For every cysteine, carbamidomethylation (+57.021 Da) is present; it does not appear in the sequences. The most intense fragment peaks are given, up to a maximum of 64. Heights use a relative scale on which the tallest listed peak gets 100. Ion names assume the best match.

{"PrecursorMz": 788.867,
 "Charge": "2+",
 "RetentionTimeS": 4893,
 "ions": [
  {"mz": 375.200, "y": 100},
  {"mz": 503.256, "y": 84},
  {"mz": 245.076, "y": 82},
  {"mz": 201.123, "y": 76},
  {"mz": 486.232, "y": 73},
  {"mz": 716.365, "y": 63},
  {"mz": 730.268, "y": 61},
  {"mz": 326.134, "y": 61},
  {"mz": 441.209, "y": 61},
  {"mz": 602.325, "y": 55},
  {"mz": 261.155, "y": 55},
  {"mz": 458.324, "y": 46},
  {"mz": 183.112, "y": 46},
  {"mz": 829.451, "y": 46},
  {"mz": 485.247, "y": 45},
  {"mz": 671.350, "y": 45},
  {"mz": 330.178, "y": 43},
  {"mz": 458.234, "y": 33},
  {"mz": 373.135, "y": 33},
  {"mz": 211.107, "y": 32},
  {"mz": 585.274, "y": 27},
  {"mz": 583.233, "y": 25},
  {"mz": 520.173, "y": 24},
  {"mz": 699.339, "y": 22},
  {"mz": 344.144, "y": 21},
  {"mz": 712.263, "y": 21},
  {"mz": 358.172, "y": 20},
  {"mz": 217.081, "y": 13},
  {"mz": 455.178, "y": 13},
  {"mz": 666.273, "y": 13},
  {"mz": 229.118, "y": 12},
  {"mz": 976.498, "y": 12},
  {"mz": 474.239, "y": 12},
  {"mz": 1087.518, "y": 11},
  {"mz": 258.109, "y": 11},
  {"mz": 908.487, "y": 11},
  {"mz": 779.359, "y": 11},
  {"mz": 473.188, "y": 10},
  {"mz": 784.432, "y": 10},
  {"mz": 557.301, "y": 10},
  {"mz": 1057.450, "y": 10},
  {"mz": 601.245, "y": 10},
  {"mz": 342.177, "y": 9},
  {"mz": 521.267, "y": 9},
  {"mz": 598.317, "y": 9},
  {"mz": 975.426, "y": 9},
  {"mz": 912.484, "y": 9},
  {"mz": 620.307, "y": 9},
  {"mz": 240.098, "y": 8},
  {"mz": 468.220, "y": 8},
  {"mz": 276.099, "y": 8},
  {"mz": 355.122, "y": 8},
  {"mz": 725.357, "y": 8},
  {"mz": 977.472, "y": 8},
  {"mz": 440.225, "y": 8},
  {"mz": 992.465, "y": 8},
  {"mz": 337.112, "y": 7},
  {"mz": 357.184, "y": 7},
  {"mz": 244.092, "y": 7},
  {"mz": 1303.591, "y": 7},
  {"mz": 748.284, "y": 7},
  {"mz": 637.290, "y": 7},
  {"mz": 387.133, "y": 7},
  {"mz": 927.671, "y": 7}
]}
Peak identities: 261.155 (y2); 375.200 (y3); 503.256 (y4); 602.325 (y5); 716.365 (y6); 829.451 (y7); 229.118 (b2); 344.144 (b3); 473.188 (b4); 601.245 (b5); 748.284 (b6); 358.172 (y3-NH3); 485.247 (y4-H2O); 486.232 (y4-NH3); 699.339 (y6-NH3); 912.484 (y8-CH4SO); 1087.518 (y9-NH3); 211.107 (b2-H2O); 326.134 (b3-H2O); 455.178 (b4-H2O); 583.233 (b5-H2O); 730.268 (b6-H2O); 1057.450 (b9-NH3); 201.123 (a2); 217.081 (internal-DE-CO); 240.098 (internal-EQ-H2O); 245.076 (internal-DE); 258.109 (internal-EQ); 276.099 (internal-QM[+15.9949]); 342.177 (internal-NVQ); 355.122 (internal-DEQ-H2O); 373.135 (internal-DEQ); 474.239 (internal-M[+15.9949]LNV); 520.173 (internal-DEQM[+15.9949])
First choice: EVDEQM[+15.9949]LNVQNKN
Match confidence: confident
Mods: oxidation on M6
Elemental formula: C63H105N19O26S
Calculated mass: 1575.7199 Da
Bond coverage: 10 of 12
Order taken from the database: E1-V2, K12-N13

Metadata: Organism: Homo sapiens. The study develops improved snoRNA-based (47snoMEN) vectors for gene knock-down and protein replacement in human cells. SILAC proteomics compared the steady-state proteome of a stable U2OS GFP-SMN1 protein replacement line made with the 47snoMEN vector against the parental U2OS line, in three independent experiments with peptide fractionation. Experimental condition: strain: U2OS; material: whole cell lysate; method: SILAC (light vs heavy arginine), Q Exactive Top10 DDA. MS2 fragmentation method: HCD.